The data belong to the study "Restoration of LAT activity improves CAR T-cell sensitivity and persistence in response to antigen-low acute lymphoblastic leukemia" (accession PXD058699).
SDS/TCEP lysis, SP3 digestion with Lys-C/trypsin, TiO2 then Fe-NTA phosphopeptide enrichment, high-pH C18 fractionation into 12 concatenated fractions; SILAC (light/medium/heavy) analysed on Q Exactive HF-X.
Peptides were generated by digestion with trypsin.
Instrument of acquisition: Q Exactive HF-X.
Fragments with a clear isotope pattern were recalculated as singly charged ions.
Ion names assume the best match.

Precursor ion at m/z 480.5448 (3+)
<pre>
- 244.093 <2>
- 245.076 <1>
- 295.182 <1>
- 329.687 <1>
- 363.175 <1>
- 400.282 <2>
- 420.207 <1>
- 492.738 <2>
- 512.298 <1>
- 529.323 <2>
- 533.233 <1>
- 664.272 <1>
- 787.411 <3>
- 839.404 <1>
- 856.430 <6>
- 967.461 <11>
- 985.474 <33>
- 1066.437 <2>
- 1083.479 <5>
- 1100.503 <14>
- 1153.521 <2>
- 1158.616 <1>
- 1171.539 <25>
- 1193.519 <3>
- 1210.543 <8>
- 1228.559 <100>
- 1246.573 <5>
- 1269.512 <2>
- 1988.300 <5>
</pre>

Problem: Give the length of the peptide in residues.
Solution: It contains 12 residues.

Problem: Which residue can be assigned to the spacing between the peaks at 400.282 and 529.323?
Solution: A difference of 129.041 is observed; it matches glutamate (E), residue mass 129.043.

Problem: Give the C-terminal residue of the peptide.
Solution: Arginine, symbol R.

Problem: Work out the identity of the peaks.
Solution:
* 400.28 = y3
* 529.32 = y4
* 329.69 = y5++
* 787.41 = y6
* 1269.51 = y10
* 512.30 = y4-NH3
* 856.43 = y7-H3PO4
* 985.47 = y8-H3PO4
* 1100.50 = y9-H3PO4
* 1171.54 = y10-H3PO4
* 1228.56 = y11-H3PO4
* 244.09 = int. GAD
* 245.08 = int. DE

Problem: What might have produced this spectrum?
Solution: LGADES[Phospho]EEEGR[Label:13C(6)]R[Label:13C(6)]
Confidence in the match: almost certain, 99%

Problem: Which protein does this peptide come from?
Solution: Nardilysin (NRDC, O43847), residues 81 to 92.